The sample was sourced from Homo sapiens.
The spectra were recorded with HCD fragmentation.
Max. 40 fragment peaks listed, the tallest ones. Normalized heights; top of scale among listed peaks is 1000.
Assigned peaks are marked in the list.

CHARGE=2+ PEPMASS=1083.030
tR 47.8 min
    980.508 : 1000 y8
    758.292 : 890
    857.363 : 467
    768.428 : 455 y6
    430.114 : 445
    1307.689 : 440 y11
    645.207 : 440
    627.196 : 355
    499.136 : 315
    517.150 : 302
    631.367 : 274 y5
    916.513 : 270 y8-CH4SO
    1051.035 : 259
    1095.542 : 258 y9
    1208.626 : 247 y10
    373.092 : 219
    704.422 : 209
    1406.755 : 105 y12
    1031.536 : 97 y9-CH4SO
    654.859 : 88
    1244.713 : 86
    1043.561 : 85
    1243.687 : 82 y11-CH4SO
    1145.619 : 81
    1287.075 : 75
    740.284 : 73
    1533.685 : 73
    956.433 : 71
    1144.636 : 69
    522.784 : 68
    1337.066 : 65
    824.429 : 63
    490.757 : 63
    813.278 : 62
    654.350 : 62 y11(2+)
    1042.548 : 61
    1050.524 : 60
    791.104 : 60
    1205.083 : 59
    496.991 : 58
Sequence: EDEGSQLVVLDPDHPLM(ox)VR
Reliability: probable, 90%
Modified residues: oxidation on M17
Chemical formula: C92H149N25O33S
Theoretical neutral mass: 2164.0470 Da
Share of listed intensity explained: 39%
Bond coverage: 7 of 18
Source protein: Coiled-coil domain-containing protein 40 (CCDC40, Q4G0X9)
Measured neutral mass: 2164.045 Da